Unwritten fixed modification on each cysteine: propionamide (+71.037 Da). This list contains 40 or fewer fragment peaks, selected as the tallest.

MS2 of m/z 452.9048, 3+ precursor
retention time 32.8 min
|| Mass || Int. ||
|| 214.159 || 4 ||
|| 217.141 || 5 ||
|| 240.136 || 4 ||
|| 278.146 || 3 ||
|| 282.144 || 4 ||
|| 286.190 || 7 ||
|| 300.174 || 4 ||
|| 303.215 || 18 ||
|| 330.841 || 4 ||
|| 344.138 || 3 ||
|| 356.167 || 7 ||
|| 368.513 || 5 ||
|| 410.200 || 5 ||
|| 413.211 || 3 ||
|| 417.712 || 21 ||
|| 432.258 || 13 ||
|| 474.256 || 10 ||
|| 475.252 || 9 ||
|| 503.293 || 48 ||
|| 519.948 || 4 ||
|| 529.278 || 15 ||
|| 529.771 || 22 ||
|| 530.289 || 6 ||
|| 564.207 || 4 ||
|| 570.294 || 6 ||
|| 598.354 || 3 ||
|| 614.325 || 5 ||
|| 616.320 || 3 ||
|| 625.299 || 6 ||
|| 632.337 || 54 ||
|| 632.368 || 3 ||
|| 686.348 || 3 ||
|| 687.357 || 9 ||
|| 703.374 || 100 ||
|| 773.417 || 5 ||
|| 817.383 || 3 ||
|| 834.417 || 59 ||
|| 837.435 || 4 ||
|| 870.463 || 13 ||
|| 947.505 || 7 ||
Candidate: (-18.01)-EAVQLMAEAEKR (0.70)
Fragment assignments:
282.14  b3
286.19  y2-NH3
303.22  y2
410.20  b4
417.71  y7^2
432.26  y3
474.26  y8^2
503.29  y4
529.28  y9-H2O^2
529.77  y9-NH3^2
614.33  y5-H2O
632.34  y5
686.35  y6-NH3
703.37  y6
817.38  y7-NH3
834.42  y7
947.51  y8

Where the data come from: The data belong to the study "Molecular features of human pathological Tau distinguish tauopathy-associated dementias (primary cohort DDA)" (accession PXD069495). The analysed material came from Homo sapiens. Experimental condition: material: cerebral cortex; clinical group: Alzheimer disease; extract: sarkosyl-insoluble fraction. Proteolytic enzyme: trypsin. MS used: timsTOF Pro.